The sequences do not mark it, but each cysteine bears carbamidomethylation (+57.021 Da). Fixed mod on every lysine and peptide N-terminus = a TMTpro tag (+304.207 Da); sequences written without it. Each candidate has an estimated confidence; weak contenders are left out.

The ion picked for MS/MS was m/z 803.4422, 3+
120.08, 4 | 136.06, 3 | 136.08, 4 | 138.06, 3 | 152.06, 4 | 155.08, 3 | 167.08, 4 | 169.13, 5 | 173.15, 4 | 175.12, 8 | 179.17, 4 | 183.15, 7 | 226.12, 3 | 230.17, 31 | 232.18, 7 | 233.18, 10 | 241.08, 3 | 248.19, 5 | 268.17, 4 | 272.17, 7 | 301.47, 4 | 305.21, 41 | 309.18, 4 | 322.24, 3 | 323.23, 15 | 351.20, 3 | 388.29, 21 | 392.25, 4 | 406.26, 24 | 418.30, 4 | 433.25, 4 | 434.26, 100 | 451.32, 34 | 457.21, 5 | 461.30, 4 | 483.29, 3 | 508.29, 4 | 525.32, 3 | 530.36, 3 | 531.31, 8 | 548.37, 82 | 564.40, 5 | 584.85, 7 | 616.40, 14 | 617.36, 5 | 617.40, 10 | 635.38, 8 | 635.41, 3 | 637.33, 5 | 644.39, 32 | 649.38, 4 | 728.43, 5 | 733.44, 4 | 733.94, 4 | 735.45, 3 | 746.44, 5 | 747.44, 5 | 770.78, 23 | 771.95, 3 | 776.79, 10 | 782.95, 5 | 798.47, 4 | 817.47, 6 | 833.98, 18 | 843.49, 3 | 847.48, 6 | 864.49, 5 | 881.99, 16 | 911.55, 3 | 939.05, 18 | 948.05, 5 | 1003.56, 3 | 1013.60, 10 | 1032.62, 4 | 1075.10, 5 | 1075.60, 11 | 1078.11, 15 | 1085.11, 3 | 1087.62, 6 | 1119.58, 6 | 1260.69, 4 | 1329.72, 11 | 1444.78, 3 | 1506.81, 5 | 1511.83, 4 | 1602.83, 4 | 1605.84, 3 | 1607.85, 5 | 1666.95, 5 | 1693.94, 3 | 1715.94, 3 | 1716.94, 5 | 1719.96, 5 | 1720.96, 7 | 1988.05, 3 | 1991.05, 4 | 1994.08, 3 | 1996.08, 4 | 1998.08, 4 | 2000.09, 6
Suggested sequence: EPLPGLTREPVAES[Phospho]PK
How sure: 99%
Alternatives: n/a
PTMs: phosphorylation on S14; Molecular formula: C92[13C]14H177N22[15N]4O34P; Matched intensity: 56%; Bonds covered: 12 of 15; Source protein: Leukocyte receptor cluster member 8 homolog (Leng8, Q8CBY3); Residues the ladder does not order: P4-G5, T7-R8, P10-V11
Peak annotations:
- internal-PG, 155.08
- internal-LPG, 268.17
- tag ion, 305.21
- a1, 406.26
- b1, 434.26
- y1, 451.32
- internal-PGLTR, 525.32
- y2-H2O, 530.36
- b2, 531.31
- y2, 548.37
- b8++, 584.85
- a3, 616.40
- y3-H3PO4, 617.40
- b3, 644.39
- b9++, 649.38
- y4-H3PO4, 746.44
- b11++, 747.44
- prec-H3PO4+++, 770.78
- b12++, 782.95
- b5, 798.47
- y5-H3PO4, 817.47
- y13-H3PO4++, 833.98
- b13++, 847.48
- b14-H3PO4++, 881.99
- b6, 911.55
- y15-H3PO4++, 939.05
- y7-H3PO4, 1013.60
- y13-H3PO4, 1666.95
- b13, 1693.94

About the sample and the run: The sample material stems from Mus musculus. Conditions of this sample: run type: fraction series; material: leukemia cells from xenograft; health: CRLF2-rearranged Ph-like B-cell acute lymphoblastic leukemia; treatment: ruxolitinib in vivo; extract: TiO2 phosphopeptide enrichment; mixed channels: ruxolitinib 0, 3, 7, 28, 56 days in two xenograft models; fraction: 18. Proteolysis: trypsin. MS2 spectra: HCD, acquired on Q Exactive HF.